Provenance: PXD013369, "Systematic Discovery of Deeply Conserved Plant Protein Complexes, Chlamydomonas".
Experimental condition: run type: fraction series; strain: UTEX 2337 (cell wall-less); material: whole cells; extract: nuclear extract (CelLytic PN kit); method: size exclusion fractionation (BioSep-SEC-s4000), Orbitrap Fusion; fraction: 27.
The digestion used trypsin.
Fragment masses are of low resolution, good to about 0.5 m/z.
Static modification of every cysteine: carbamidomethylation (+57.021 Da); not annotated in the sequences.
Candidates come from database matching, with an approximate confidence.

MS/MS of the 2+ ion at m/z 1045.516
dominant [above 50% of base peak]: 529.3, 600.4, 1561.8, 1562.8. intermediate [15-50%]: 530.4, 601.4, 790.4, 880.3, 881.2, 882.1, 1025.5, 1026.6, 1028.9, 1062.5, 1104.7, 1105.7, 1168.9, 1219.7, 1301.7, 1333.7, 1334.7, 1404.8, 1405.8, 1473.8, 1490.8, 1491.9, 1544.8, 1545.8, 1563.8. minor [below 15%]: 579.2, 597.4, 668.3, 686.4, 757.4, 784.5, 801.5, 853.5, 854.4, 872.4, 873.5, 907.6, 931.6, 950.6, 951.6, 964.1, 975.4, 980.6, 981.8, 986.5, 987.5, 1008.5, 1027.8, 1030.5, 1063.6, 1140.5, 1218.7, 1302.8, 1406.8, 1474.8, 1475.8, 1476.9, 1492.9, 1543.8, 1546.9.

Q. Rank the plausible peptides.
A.
1. ATASAAAAAADNGPPPGVAPEGAR	0.99

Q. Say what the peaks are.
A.
- 529.3: y5
- 600.4: y6
- 853.5: y9
- 950.6: y10
- 1104.7: y12
- 1218.7: y13
- 1333.7: y14
- 1404.8: y15
- 1475.8: y16
- 1546.9: y17
- 686.4: b9
- 757.4: b10
- 872.4: b11
- 986.5: b12
- 1140.5: b14
- 1490.8: b18
- 1561.8: b19
- 597.4: b8-H2O
- 1025.5: b13-H2O
- 1219.7: b15-H2O
- 1473.8: b18-NH3
- 1543.8: b19-H2O
- 1544.8: b19-NH3
- 530.4: y5 isotope
- 601.4: y6 isotope
- 951.6: y10 isotope
- 987.5: b12 isotope
- 1474.8: b18-NH3 isotope
- 1476.9: y16 isotope
- 1491.9: b18 isotope
- 1545.8: b19-NH3 isotope
- 1562.8: b19 isotope

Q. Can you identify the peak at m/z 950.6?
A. m/z: 950.6 | Ion: y10 | Description: the last 10 residues (PPGVAPEGAR), charge 1+